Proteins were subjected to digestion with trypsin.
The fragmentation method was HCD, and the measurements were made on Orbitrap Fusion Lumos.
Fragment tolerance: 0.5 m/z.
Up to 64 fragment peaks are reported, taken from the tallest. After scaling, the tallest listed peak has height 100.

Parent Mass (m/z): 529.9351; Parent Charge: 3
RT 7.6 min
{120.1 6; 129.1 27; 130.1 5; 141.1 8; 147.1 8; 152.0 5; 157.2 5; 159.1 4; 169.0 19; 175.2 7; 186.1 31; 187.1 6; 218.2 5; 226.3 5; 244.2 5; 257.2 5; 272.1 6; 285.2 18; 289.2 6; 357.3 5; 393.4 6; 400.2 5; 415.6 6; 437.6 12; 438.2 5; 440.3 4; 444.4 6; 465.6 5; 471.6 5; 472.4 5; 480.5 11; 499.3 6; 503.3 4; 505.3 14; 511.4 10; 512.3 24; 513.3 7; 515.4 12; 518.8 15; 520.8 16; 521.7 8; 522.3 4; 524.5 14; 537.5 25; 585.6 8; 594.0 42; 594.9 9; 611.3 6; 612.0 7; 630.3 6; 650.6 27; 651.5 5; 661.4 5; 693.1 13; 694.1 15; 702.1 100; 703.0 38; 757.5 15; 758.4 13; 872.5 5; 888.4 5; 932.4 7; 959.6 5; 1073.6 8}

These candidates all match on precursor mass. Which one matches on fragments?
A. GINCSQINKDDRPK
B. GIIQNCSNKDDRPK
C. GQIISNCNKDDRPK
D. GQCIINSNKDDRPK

Choice D (GQCIINSNKDDRPK).

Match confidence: 99%
Interpreted peaks: y1 +K at 147.1, y2 +P at 244.2, y3 +R at 400.2, y5 +DD at 630.3, y7 +NK at 872.5, y8 +S at 959.6, y8²⁺ at 480.5, y10²⁺ +IN at 594.0, y11²⁺ +I at 650.6, y12²⁺ +C at 702.1, b2 +GQ at 186.1, b3 +C at 289.2, y1-H2O at 129.1, y2-H2O at 226.3, y12-H2O²⁺ at 693.1, b2-NH3 at 169.0, b3-NH3 at 272.1, b6-H2O at 611.3, y4 or b5 at 515.4, y9²⁺ or b10²⁺ at 537.5